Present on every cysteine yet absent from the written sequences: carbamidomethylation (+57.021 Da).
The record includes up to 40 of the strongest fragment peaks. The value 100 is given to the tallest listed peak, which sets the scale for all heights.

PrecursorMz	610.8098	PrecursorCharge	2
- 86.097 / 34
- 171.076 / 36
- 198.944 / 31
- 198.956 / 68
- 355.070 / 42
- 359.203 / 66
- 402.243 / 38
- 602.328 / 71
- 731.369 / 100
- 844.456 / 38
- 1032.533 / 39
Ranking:
* STSTLESGVPSR [90%]
Modified residues: none; Calculated mass: 1219.6044 Da; Error: +0.5 ppm; Matched intensity: 68%; Backbone bonds with an ion: 5 of 11; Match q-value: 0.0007; Observed mass: 1219.605 Da; Peptide ends: one end was not made by the enzyme; Order not fixed by the main ion series: S1-T2, S3-T4, S7-V9, P10-R12
Annotation: 86.10 imm. L/I; 171.08 b2-18; 359.20 y3; 602.33 y6; 731.37 y7; 844.46 y8; 1032.53 y10

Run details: The sample material stems from Rattus norvegicus. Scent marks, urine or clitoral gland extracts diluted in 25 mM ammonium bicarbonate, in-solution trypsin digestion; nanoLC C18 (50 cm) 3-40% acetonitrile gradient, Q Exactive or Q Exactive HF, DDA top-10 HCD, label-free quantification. Conditions of this sample: method: nanoLC-MS/MS, data-dependent acquisition, label-free. Peptides were generated by digestion with trypsin.